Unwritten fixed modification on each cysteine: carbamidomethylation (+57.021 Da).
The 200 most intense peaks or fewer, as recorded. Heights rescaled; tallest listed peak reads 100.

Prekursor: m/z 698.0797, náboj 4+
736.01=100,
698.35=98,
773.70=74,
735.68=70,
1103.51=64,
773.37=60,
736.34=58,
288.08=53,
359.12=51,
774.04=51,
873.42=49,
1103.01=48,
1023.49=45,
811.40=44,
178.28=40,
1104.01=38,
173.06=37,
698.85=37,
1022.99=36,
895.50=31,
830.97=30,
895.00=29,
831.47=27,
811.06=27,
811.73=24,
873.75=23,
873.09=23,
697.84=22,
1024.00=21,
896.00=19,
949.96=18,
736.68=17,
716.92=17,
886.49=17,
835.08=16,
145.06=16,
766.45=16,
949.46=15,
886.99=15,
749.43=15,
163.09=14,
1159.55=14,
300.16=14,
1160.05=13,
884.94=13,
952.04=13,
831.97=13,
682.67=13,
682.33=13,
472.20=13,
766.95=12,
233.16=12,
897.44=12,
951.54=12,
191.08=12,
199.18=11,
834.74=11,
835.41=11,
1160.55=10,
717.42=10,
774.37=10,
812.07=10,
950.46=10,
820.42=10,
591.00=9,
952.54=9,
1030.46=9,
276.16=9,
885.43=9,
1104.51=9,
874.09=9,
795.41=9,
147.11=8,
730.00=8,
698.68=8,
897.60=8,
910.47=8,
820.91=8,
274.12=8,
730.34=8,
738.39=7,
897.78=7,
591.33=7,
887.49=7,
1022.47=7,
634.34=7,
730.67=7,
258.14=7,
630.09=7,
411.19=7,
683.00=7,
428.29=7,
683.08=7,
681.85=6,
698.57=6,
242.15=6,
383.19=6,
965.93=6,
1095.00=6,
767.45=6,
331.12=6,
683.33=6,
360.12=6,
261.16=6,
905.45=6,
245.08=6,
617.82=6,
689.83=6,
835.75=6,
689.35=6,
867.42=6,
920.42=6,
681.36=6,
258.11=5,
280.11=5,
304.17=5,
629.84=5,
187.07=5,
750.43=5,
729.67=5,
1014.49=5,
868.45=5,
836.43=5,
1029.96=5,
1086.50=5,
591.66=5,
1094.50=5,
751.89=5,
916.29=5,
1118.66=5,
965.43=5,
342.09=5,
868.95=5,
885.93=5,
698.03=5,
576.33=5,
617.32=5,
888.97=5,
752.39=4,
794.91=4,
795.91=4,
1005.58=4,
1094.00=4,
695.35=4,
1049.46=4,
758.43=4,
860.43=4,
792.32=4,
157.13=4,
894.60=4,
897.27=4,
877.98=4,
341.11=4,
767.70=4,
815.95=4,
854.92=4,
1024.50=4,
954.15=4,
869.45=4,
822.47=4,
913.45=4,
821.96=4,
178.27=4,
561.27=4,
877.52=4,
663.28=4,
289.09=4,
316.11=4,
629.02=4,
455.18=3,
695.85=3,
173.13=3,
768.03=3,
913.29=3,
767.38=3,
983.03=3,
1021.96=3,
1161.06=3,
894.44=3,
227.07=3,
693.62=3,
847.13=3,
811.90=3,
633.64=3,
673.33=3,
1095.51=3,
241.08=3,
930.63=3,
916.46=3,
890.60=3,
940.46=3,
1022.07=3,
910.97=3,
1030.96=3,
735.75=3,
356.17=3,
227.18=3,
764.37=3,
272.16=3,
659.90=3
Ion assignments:
m/z 147.11: y1
m/z 276.16: y2
m/z 663.28: y5
m/z 792.32: y6
m/z 920.42: y7
m/z 1049.46: y8
m/z 695.35: y11^2
m/z 751.89: y12^2
m/z 820.42: y13^2
m/z 884.94: y14^2
m/z 949.46: y15^2
m/z 1022.99: y16^2
m/z 682.33: y16^3
m/z 1103.01: y17^2
m/z 735.68: y17^3
m/z 1159.55: y18^2
m/z 773.37: y18^3
m/z 811.06: y19^3
m/z 834.74: y20^3
m/z 873.09: y21^3
m/z 173.06: b1
m/z 288.08: b2
m/z 359.12: b3
m/z 472.20: b4
m/z 258.14: y2-H2O
m/z 940.46: y15-H2O^2
m/z 1014.49: y16-NH3^2
m/z 1094.00: y17-H2O^2
m/z 341.11: b3-H2O
m/z 145.06: a1
m/z 331.12: a3
m/z 187.07: int(DA)
m/z 199.18: int(LI-CO)
m/z 227.18: int(LI)
m/z 274.12: int(IC)
m/z 300.16: int(DAL)
m/z 289.09: b2 13C
m/z 360.12: b3 13C
m/z 682.67: y16^3 13C
m/z 683.00: y16^3 13C2
m/z 683.33: y16^3 13C3
m/z 695.85: y11^2 13C
m/z 736.01: y17^3 13C
m/z 736.34: y17^3 13C2
m/z 736.68: y17^3 13C3
m/z 752.39: y12^2 13C
m/z 773.70: y18^3 13C
m/z 774.04: y18^3 13C2
m/z 774.37: y18^3 13C3
m/z 811.40: y19^3 13C
m/z 811.73: y19^3 13C2
m/z 812.07: y19^3 13C3
m/z 820.91: y13^2 13C
m/z 835.08: y20^3 13C
m/z 835.41: y20^3 13C2
m/z 835.75: y20^3 13C3
m/z 873.42: y21^3 13C
m/z 873.75: y21^3 13C2
m/z 874.09: y21^3 13C3
m/z 885.43: y14^2 13C
m/z 885.93: y14^2 13C2
m/z 949.96: y15^2 13C
m/z 950.46: y15^2 13C2
m/z 1023.49: y16^2 13C
m/z 1024.00: y16^2 13C2
m/z 1024.50: y16^2 13C3
m/z 1094.50: y17-H2O^2 13C
m/z 1095.00: y17-H2O^2 13C2
m/z 1095.51: y17-H2O^2 13C3
m/z 1103.51: y17^2 13C
m/z 1104.01: y17^2 13C2
m/z 1104.51: y17^2 13C3
m/z 1160.05: y18^2 13C
m/z 1160.55: y18^2 13C2
m/z 1161.06: y18^2 13C3
Call: [Carbamyl]-EDALICFEEHIRALEKEEEEEK, 0.85
Mods: carbamylation on the N-terminus; Error: +1.3 ppm; Backbone bonds with an ion: 17 of 21; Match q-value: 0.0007

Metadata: Species in the dataset: Homo sapiens and Mus musculus. Recorded for this sample: genotype: JMJD5 catalytically dead mutant. The protease used was trypsin. Tandem mass spectra were obtained on Orbitrap Fusion Lumos by means of HCD fragmentation.